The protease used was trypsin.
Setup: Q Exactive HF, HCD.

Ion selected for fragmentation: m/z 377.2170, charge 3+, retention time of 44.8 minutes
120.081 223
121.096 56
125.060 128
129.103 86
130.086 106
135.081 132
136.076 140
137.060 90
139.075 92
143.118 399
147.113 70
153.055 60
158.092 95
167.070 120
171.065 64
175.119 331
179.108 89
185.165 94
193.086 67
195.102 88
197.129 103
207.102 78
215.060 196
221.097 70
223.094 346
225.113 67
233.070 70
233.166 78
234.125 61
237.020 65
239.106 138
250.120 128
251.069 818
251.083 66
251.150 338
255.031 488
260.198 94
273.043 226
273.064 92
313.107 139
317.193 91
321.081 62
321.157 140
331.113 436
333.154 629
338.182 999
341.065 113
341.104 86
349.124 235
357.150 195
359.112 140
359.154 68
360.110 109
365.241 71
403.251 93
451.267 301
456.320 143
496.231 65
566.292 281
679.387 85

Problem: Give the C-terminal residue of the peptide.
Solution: R = arginine.

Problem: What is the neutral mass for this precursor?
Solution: From (m/z − 1.00728) × 3 we get 1128.629 Da.

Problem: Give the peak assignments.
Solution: 175.119: y1+, 251.150: b2+, 338.182: b3+, 451.267: b4+, 566.292: b5+, 158.092: y1-NH3+, 321.157: y2-NH3+, 136.076: imm(Y)

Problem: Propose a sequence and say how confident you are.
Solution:
* LHSLDLIYR: secure

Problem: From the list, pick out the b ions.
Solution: b2, b3, b4 and b5.

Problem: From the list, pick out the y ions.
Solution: y1.

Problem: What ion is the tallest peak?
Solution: The peak at m/z 338.182 comes from b3+, that is, the first 3 residues (LHS), charge 1+.

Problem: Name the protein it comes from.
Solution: cAMP-dependent protein kinase catalytic subunit alpha (PRKACA, P17612), residues 158 to 166 (other genes whose proteins hold it: 1).